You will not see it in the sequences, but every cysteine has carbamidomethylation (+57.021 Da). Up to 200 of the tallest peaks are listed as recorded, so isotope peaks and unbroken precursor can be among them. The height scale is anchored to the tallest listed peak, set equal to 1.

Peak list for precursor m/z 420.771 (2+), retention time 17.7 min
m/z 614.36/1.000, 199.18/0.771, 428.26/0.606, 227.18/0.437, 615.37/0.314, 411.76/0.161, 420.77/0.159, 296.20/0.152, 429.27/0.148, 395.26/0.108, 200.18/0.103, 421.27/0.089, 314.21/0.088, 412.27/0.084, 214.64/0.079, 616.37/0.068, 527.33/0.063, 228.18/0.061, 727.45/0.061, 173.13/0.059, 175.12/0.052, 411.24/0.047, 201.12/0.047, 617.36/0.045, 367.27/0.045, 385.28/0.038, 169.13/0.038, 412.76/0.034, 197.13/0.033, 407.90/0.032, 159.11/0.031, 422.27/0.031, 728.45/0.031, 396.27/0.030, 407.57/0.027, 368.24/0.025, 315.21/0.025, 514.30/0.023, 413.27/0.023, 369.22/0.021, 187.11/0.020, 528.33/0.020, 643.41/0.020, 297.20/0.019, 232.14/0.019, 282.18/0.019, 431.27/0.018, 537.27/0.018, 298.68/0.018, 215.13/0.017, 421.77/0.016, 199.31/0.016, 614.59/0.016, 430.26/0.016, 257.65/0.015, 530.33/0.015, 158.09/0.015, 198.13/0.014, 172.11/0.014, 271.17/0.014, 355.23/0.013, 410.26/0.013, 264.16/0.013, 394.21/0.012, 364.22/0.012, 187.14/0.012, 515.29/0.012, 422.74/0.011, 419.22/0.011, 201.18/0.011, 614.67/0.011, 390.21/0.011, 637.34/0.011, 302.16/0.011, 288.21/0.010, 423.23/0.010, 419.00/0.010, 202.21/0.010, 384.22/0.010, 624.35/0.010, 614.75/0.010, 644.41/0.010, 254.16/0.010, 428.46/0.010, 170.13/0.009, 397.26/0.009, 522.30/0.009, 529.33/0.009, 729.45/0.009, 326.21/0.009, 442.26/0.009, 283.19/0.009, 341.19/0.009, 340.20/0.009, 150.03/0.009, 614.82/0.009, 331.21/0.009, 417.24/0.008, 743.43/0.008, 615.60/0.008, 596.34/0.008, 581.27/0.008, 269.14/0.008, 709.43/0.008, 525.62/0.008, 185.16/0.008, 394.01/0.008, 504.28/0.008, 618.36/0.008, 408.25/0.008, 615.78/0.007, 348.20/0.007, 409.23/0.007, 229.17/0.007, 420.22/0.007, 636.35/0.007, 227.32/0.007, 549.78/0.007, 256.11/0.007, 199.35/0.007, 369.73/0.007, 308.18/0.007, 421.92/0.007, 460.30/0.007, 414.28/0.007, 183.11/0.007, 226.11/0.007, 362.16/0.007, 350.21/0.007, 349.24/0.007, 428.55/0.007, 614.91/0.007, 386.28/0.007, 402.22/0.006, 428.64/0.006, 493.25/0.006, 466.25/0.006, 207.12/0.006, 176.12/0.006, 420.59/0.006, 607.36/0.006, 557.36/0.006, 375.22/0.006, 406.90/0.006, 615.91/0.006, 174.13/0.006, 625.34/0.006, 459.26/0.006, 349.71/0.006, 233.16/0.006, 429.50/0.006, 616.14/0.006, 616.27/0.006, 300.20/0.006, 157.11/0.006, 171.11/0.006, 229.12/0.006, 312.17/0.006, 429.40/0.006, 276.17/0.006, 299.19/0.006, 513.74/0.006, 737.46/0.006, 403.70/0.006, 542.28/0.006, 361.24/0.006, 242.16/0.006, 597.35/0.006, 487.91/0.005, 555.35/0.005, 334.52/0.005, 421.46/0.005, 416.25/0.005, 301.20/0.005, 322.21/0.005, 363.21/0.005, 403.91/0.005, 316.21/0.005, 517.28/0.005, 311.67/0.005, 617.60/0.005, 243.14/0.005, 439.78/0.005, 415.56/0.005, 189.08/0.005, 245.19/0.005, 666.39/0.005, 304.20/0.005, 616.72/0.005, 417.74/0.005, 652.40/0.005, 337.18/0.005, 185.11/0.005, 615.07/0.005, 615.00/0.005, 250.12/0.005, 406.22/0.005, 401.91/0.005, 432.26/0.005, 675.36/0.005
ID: LLSVPVGR (0.99)
Bond coverage: 7 of 7
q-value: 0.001
From protein: ATP synthase subunit alpha (atpA, B2UNX6)
Protein positions: 90-97
Taxon: Akkermansia muciniphila
Precursor neutral mass: 839.527 Da
Order not shown by the fragments: none
Fragment ions: 175.12 [y1+ +R], 232.14 [y2+ +G], 331.21 [y3+ +V], 428.26 [y4+ +P], 214.64 [y4++], 527.33 [y5+ +V], 614.36 [y6+ +S], 727.45 [y7+ +L], 364.22 [y7++], 227.18 [b2+ +LL], 314.21 [b3+ +S], 158.09 [y1-NH3+], 411.24 [y4-NH3+], 298.68 [y6-H2O++], 709.43 [y7-H2O+], 296.20 [b3-H2O+], 395.26 [b4-H2O+], 199.18 [a2+], 411.76 [precursor-H2O++], 420.77 [precursor++], 173.13 [internal LS-CO], 187.11 [internal SV], 197.13 [internal VP], 201.12 [internal LS], 200.18 [a2+ iso1], 228.18 [b2+ iso1], 297.20 [b3-H2O+ iso1], 315.21 [b3+ iso1], 316.21 [b3+ iso2], 396.27 [b4-H2O+ iso1], 412.27 [precursor-H2O++ iso1], 412.76 [precursor-H2O++ iso2], 421.27 [precursor++ iso1], 421.77 [precursor++ iso2], 728.45 [y7+ iso1], 729.45 [y7+ iso2]

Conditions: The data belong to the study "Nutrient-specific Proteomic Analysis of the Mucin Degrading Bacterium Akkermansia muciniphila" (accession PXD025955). Species sampled: Akkermansia muciniphila ATCC BAA-835. The study builds a proteomic database of the mucin-degrading gut bacterium Akkermansia muciniphila ATCC BAA-835 grown in different nutrient conditions, from defined to complex media. Whole-cell proteomes were compared across growth media to describe energy metabolism, fermentation and mucin-degrading enzymes. Whole-cell proteins separated by SDS-PAGE, in-gel reduced, alkylated and trypsin digested; nano-LC-MS/MS on nanoACQUITY UPLC with LTQ Orbitrap XL or Eksigent nanoLC-2D with LTQ XL. Recorded for this sample: strain: ATCC BAA-835; material: whole cells. Digestion: trypsin.